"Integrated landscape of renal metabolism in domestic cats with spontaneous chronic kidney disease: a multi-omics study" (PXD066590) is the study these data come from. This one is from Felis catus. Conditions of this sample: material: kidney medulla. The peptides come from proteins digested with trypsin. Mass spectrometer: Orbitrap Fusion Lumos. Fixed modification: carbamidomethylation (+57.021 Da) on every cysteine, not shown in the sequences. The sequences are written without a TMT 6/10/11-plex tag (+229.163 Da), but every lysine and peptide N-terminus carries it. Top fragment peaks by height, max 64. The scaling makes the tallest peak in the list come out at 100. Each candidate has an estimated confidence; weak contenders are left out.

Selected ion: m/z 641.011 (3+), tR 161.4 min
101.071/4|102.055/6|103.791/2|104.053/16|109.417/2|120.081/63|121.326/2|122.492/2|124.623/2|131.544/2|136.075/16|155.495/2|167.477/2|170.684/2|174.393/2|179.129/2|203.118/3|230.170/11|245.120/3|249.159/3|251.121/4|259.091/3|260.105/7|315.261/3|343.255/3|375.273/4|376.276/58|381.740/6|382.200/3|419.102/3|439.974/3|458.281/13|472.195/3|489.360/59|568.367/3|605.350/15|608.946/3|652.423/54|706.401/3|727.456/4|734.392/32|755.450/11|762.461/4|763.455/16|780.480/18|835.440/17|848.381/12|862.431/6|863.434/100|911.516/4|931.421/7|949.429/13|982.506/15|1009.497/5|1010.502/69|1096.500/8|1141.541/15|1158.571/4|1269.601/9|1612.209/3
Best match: LDFEEFMQYLK [confident]
Modifications: only the fixed ones
Formula: C85[13C]8H139N15[15N]2O24S
Calculated monoisotopic mass: 1920.0109 Da
Intensity explained: 82%
Cleavages seen: 10 of 10
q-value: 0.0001
Neutral mass: 1920.011 Da
Marked peaks:
101.071: imm. Q
102.055: imm. E
104.053: imm. M
120.081: imm. F
136.075: imm. Y
230.170: tag ion
259.091: EE internal
260.105: MQ internal
315.261: a1
343.255: b1
376.276: y1
458.281: b2
489.360: y2
605.350: b3
652.423: y3
706.401: a4
734.392: b4
763.455: y4-NH3
780.480: y4
835.440: a5
863.434: b5
911.516: y5
982.506: a6
1010.502: b6
1141.541: b7
1269.601: b8